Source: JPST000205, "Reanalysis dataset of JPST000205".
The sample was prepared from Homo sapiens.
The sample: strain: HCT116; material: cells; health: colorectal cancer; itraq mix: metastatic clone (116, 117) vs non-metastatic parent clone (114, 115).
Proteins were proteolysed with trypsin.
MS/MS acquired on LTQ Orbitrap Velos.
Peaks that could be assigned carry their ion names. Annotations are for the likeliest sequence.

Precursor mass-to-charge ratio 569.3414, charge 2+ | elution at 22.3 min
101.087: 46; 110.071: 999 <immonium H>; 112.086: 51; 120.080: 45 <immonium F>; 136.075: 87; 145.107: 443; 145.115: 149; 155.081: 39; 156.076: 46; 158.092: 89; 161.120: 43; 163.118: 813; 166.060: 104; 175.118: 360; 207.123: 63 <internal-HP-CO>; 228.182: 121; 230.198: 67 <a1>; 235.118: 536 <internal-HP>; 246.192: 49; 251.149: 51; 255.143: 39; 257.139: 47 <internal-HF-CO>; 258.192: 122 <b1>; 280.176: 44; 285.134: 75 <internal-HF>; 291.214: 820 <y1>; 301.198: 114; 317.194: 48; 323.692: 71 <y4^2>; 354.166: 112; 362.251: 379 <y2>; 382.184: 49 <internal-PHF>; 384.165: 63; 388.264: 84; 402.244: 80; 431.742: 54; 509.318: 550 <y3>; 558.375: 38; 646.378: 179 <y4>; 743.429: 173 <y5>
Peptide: [iTRAQ4plex]-LHPHFAK[iTRAQ4plex]
Chance of being right: 0.98
Calculated mass: 1136.6698 Da
Precursor error: -1.4 ppm
Explained intensity: 57%
Bonds covered: 6 of 6
From protein: Hexokinase-2 (HK2, P52789)
Position in protein: 867-873
Taxon: Homo sapiens
Measured neutral mass: 1136.668 Da
Order not fixed by the main ion series: none